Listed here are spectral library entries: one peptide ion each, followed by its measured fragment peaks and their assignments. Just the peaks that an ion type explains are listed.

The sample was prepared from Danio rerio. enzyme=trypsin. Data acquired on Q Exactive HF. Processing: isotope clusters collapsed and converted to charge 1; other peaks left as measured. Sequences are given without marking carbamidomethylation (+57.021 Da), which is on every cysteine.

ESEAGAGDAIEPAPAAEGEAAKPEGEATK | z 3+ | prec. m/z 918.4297
199.072 = 4 = b2-H2O
201.088 = 4 = int EA
217.082 = 2 = b2
244.094 = 2 = int AGD
248.160 = 2 = y2
258.107 = 2 = int EAG
301.113 = 2 = int GAGD
319.198 = 3 = y3
328.114 = 7 = b3-H2O
346.125 = 3 = b3
399.152 = 5 = b4-H2O
456.173 = 9 = b5-H2O
505.262 = 3 = y5
527.208 = 6 = b6-H2O
537.268 = 3 = int PAPAAE
545.217 = 2 = b6
584.229 = 2 = b7-H2O
699.257 = 3 = b8-H2O
731.357 = 18 = y7
770.296 = 5 = b9-H2O
788.306 = 4 = b9
813.903 = 2 = y17^2
859.451 = 5 = y8
883.376 = 3 = b10-H2O
930.489 = 4 = y9
1001.527 = 3 = y10
1076.528 = 3 = y22^2
1130.559 = 2 = y11
1140.555 = 2 = y24^2
1169.072 = 4 = y25^2
1187.591 = 10 = y12
1316.634 = 4 = y13
1387.671 = 3 = y14
1555.759 = 58 = y16
1723.850 = 100 = y18
1834.873 = 40 = y19-H2O
1852.891 = 21 = y19
1965.984 = 14 = y20
2037.017 = 10 = y21
2209.057 = 20 = y23
Confidence: secure, 99%

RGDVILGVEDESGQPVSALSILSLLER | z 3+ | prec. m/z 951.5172
197.129 = 7 = int PV
201.123 = 3 = int LS
243.137 = 3 = int LE
245.078 = 3 = int ED
266.151 = 4 = int PVS-H2O
270.184 = 2 = int LGV
273.118 = 2 = int SGQ
284.162 = 5 = int PVS
304.162 = 3 = y2
325.189 = 2 = int QPV
329.159 = 2 = b3
355.199 = 4 = int PVSA
417.246 = 7 = y3
428.227 = 3 = b4
468.281 = 4 = int PVSAL
513.319 = 3 = y9-H2O^2
530.331 = 4 = y4
541.308 = 15 = b5
599.351 = 3 = y5-H2O
617.363 = 26 = y5
635.814 = 2 = b12^2
654.398 = 24 = b6
699.416 = 2 = y13^2
711.419 = 9 = b7
730.450 = 23 = y6
782.489 = 2 = a8
810.489 = 29 = b8
843.536 = 13 = y7
896.458 = 2 = b18-H2O^2
912.536 = 4 = y8-H2O
930.565 = 40 = y8
939.515 = 17 = b9
1043.655 = 16 = y9
1054.546 = 13 = b10
1114.685 = 12 = y10
1183.596 = 17 = b11
1201.726 = 32 = y11
1270.622 = 4 = b12
1300.767 = 3 = y12
1327.652 = 7 = b13
1397.843 = 100 = y13
1427.721 = 5 = a14
1455.710 = 88 = b14
Confidence: secure, 99%

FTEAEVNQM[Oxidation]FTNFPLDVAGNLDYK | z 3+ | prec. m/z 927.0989
201.124 = 6 = int EV-CO
211.144 = 8 = int PL
216.099 = 4 = int TN
221.129 = 8 = a2
229.118 = 4 = int EV
231.114 = 7 = b2-H2O
243.109 = 4 = int NQ
249.123 = 10 = b2
310.175 = 12 = y2
326.172 = 20 = int PLD
378.159 = 7 = b3
449.203 = 7 = b4
560.244 = 3 = b5-H2O
578.241 = 7 = b5
677.319 = 8 = b6
709.352 = 27 = y6
780.389 = 35 = y7
879.452 = 13 = y8
919.412 = 6 = b8
994.484 = 32 = y9
1066.471 = 6 = b9
1107.556 = 15 = y10
1187.598 = 5 = y11-NH3
1204.621 = 100 = y11
1351.695 = 6 = y12
Confidence: secure, 99%